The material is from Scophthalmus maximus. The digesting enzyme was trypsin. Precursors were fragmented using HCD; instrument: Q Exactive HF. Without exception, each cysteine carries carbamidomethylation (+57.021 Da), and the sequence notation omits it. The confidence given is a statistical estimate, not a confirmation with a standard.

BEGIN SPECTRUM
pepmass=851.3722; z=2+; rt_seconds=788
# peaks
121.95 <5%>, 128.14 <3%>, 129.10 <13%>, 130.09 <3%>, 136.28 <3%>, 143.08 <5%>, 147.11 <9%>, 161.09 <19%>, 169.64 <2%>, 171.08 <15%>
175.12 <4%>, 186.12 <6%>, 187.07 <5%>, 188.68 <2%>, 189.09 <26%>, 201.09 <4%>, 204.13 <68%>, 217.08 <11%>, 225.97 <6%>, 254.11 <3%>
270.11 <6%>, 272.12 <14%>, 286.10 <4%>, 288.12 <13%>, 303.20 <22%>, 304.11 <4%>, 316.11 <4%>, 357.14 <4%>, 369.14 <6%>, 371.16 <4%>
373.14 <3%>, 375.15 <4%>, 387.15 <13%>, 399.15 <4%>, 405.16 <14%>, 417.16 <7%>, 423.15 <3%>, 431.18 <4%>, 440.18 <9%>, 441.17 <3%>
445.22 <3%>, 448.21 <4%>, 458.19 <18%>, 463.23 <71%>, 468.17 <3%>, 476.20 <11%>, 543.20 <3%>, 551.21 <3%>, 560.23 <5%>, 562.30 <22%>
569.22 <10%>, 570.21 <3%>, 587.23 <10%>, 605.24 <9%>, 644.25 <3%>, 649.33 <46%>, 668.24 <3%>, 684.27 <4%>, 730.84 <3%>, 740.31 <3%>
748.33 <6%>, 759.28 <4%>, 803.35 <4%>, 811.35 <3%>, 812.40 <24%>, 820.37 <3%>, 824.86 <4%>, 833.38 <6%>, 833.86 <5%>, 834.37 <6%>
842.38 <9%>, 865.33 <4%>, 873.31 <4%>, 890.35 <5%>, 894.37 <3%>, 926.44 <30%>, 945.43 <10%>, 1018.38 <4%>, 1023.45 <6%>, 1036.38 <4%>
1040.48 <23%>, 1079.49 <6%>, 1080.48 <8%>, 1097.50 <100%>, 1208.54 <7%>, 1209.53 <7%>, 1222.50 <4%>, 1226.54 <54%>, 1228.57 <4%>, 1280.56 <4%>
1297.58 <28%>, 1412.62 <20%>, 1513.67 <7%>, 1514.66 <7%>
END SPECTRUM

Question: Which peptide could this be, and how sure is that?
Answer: TSTDAEGNNYSVCVGK
Confidence in the match: high, 99%

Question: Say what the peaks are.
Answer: y1-18 (129.10); y1-17 (130.09); y1 (147.11); a2 (161.09); b2-18 (171.08); y2-18 (186.12); int(DA) (187.07); b2 (189.09); int(AE) (201.09); y2 (204.13); int(TD) (217.08); int(TDA-18) (270.11); b3-18 (272.12); int(STD-18) (286.10); int(TDA) (288.12); y3 (303.20); int(STD) (304.11); int(DAE) (316.11); int(DAEG) (373.14); int(STDA) (375.15); b4-18 (387.15); b4 (405.16); int(TDAE) (417.16); y4-18 (445.22); a5 (448.21); b5-18 (458.19); y4 (463.23); b5 (476.20); y5 (562.30); b6-18 (587.23); b6 (605.24); b7-18 (644.25); y6 (649.33); y14-18^2+ (748.33); b8-17 (759.28); y7 (812.40); b9-17 (873.31); b9 (890.35); y8 (926.44); y9-17 (1023.45); b10-17 (1036.38); y9 (1040.48); y10-18 (1079.49); y10-17 (1080.48); y10 (1097.50); y11-18 (1208.54); y11-17 (1209.53); b12-17 (1222.50); y11 (1226.54); y12-17 (1280.56); y12 (1297.58); y13 (1412.62); y14 (1513.67)

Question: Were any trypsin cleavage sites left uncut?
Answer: No site was missed.

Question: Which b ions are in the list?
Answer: b2, b4, b5, b6 and b9.

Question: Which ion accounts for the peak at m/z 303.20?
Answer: m/z: 303.20 | Ion: y3 | Description: the last 3 residues (VGK), charge 1+